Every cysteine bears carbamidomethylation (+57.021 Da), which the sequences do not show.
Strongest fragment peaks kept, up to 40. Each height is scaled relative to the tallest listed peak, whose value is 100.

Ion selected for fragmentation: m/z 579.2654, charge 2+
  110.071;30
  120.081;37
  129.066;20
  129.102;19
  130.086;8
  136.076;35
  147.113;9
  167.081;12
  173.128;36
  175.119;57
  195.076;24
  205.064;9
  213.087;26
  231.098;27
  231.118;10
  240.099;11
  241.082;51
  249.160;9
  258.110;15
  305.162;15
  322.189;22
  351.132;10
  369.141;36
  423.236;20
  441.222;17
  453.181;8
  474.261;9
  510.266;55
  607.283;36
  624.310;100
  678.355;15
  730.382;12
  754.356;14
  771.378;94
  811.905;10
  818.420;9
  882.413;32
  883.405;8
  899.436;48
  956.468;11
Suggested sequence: EEQFNSTFR, near certain, 99%
Theoretical neutral mass: 1156.5149 Da
Error: +1.2 ppm
Share of listed intensity explained: 67%
Cleavages seen: 7 of 8
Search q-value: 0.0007
Protein match: Immunoglobulin heavy constant gamma 2 (IGHG2, P01859)
Protein positions: 172-180
Measured neutral mass: 1156.516 Da
Order not shown by the fragments: none
Fragment assignments: 120.081 = immonium F, 175.119 = y_1, 231.098 = a_2, 240.099 = int(EQ-H2O), 241.082 = b_2-H2O, 258.110 = int(EQ), 305.162 = y_2-NH3, 322.189 = y_2, 369.141 = b_3-H2O, 423.236 = y_3, 441.222 = y_7-H2O++, 510.266 = y_4, 607.283 = y_5-NH3, 624.310 = y_5, 754.356 = y_6-NH3, 771.378 = y_6, 882.413 = y_7-NH3, 899.436 = y_7

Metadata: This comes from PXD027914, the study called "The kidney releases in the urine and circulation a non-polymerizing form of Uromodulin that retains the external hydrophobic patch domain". The sample analysed here came from Homo sapiens. The sample: material: urine; method: Orbitrap Exploris 480, FAIMS 3 compensation voltages, 180 min gradient. Proteins were proteolysed with trypsin. The experiment used HCD for fragmentation.